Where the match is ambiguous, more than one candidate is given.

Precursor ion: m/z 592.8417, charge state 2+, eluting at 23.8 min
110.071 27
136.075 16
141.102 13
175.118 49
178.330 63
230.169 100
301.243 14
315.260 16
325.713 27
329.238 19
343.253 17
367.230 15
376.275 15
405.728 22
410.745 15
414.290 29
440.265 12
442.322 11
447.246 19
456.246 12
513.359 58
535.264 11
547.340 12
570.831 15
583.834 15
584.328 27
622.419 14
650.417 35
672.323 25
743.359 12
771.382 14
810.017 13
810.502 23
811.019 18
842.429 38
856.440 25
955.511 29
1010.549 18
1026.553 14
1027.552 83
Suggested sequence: [+229.1629]-IAVHC[+57.0215]TVR
ID confidence: 0.95
Monoisotopic mass: 1183.6699 Da
Explained intensity: 54%
Bonds covered: 7 of 7
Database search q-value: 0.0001
From protein: Large ribosomal subunit protein uL5 (RPL11, P62913)
Residues: 68-75
Taxon: Homo sapiens
Observed mass: 1183.669 Da
Order not shown by the fragments: none
Fragment matches: tag ion = 230.169, b3 = 513.359, y1 = 175.118, y7 = 842.429, b4 = 650.417, b2 = 414.290, b4++ = 325.713, precursor-NH3++ = 584.328, immonium H = 110.071, y5 = 672.323, b5++ = 405.728, b6-H2O++ = 447.246, b1 = 343.253, a1 = 315.260, precursor-H2O++ = 583.834, a4 = 622.419, b6++ = 456.246, y4 = 535.264

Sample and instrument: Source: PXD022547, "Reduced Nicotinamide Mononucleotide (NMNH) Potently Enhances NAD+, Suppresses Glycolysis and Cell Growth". The sample analysed here came from Homo sapiens. Recorded for this sample: material: cultured cells. The digestion used trypsin. Spectra were acquired by HCD fragmentation; the instrument was Orbitrap Fusion Lumos.